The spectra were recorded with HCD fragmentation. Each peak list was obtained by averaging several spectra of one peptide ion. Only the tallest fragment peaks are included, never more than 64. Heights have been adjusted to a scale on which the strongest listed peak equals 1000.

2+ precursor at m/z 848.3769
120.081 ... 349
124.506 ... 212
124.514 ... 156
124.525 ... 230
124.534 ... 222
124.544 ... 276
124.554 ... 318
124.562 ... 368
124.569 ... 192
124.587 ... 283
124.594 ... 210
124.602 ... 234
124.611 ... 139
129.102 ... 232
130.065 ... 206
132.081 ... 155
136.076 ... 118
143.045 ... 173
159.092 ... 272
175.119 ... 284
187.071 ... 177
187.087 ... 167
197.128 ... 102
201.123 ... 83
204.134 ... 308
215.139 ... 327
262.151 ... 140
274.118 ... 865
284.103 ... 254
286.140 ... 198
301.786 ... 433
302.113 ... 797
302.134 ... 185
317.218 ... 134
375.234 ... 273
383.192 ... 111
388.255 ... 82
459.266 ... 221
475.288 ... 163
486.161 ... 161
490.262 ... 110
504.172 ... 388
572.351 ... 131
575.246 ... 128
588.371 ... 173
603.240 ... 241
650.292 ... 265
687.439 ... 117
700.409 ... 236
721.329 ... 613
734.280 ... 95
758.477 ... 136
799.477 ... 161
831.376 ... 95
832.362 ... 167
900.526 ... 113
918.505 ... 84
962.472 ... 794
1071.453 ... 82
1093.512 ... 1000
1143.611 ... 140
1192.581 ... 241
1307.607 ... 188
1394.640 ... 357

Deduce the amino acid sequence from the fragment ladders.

A neutral mass of 1694.739 Da follows from the precursor at m/z 848.3769 with charge 2+.

y-ion ladder, read starting at the C-terminus, from H2O plus a proton (19.018):
y1 175.119: +156.101 = R
y2 262.151: +87.032 = S
y3 375.234: +113.083 = L/I
y4 490.262: +115.028 = D
y? 650.292: +160.030 = a gap that could be C + G
y? 721.329: +71.037 = A
y? 962.472: +241.143 = a gap that could be L/I + Q
y? 1093.512: +131.040 = M
y? 1192.581: +99.069 = V
y? 1307.607: +115.026 = D
y? 1394.640: +87.033 = S
End of the y ladder to MH+: 301.11 = a gap that could be D + W

b ladder from the N-terminus, baseline proton = 1.007:
b2 302.113: +301.106 = a gap that could be D + W
b4 504.172: +202.059 = a gap that could be A + M, or C + V, or D + S
b5 603.240: +99.068 = V
b6 734.280: +131.040 = M

That gives <gap 301.106>SDVM<gap 241.143>A<gap 160.030>DLSR; these steps do not settle the rest. Any L could be I.

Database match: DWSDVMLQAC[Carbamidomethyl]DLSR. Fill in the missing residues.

The gap of 301.106 is DW, calculated 301.106.
The gap of 241.143 is LQ, calculated 241.143.
The gap of 160.030 is C[Carbamidomethyl], calculated 160.031.
Peptide mass: 1694.739 Da (calculated).

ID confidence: very high, 99%
Assigned peaks: 159.092 = W immonium, 175.119 = y1, 201.123 = internal-LS, 262.151 = y2, 274.118 = a2, 284.103 = b2-H2O, 302.113 = b2, 302.134 = internal-SDV, 375.234 = y3, 486.161 = b4-H2O, 490.262 = y4, 504.172 = b4, 575.246 = a5, 603.240 = b5, 650.292 = y5, 721.329 = y6, 734.280 = b6, 831.376 = y7-H2O, 832.362 = y7-NH3, 962.472 = y8, 1093.512 = y9, 1192.581 = y10, 1307.607 = y11, 1394.640 = y12